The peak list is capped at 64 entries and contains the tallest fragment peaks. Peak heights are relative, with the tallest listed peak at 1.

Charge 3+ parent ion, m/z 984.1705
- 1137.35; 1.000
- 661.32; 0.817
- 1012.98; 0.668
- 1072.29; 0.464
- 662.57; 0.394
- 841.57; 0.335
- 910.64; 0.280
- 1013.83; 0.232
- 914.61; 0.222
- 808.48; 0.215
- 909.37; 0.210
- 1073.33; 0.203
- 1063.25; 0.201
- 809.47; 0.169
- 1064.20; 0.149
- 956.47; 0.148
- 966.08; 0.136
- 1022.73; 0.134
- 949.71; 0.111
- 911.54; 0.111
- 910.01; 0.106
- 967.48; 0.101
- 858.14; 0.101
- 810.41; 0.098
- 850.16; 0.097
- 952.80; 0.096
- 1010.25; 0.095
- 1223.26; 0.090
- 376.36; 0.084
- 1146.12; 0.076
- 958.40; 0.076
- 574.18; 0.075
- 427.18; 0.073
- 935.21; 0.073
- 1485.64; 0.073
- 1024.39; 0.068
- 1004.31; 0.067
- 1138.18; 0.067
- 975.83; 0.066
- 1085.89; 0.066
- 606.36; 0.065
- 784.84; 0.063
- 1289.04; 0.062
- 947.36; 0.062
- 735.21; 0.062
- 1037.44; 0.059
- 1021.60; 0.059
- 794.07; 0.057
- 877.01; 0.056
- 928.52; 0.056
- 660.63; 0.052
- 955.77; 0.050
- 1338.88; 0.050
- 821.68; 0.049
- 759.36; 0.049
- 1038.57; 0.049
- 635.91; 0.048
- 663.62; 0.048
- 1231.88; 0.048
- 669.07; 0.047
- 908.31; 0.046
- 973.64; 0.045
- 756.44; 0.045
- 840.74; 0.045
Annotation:
ion	m/z
y1+	376.36
y4+	661.32
b5+	759.36
y5+	808.48
b12++	850.16
y6+	909.37
b13++	914.61
b15++	1021.60
y7+	1022.73
b7+	1037.44
b7+ isotope	1038.57
b16-H2O++	1063.25
b16++	1072.29
Candidate peptides: {"(+229.16)-GETLEDYWNFTLETITFPGMK(+229.16)": "highly likely, 90%"}
Chemical formula: C131[13C]8H206N26[15N]2O40S
Monoisotopic mass: 2949.4876 Da
Bonds covered: 9 of 20
Protein match: Adenosylhomocysteinase (PAPYR_7721, A0ABQ8UEP3)
Protein positions: 102-122
Protein's organism: Paratrimastix pyriformis
Precursor neutral mass: 2949.490 Da

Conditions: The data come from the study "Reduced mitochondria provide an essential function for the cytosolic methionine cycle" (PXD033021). Sample: Paratrimastix pyriformis. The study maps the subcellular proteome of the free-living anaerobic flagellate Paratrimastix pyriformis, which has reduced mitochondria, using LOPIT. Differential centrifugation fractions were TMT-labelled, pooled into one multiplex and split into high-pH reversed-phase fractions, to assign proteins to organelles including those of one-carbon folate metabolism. The sample: material: cells; tmt channels: differential centrifugation subcellular fractions (LOPIT). Digestion: trypsin. These are CID spectra acquired on Orbitrap Fusion. Fragments were measured at unit resolution, so match them within 0.5 m/z.